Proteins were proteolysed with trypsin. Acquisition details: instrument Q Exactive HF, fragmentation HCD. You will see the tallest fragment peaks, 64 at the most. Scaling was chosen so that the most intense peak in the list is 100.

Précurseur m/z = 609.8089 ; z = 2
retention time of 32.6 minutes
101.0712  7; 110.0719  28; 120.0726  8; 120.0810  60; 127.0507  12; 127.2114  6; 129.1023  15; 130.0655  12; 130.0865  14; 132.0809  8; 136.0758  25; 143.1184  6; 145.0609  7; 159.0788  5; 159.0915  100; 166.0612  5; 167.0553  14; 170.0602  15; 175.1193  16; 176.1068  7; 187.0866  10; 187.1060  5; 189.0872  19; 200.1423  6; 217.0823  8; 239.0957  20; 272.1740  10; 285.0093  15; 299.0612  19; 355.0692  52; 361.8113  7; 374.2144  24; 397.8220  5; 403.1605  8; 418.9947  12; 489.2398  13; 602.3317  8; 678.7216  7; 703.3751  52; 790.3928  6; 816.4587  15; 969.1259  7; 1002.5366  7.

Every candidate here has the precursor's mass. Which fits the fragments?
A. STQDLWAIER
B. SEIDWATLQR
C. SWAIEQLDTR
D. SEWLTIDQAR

Answer: D, SEWLTIDQAR.

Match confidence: almost certain, 99%
Fragment matches:
- 159.0915: W immonium
- 703.3751: y6
- 374.2144: y3
- 189.0872: a2
- 175.1193: y1
- 816.4587: y7
- 489.2398: y4
- 217.0823: b2
- 403.1605: b3
- 602.3317: y5
- 101.0712: Q immonium
- 1002.5366: y8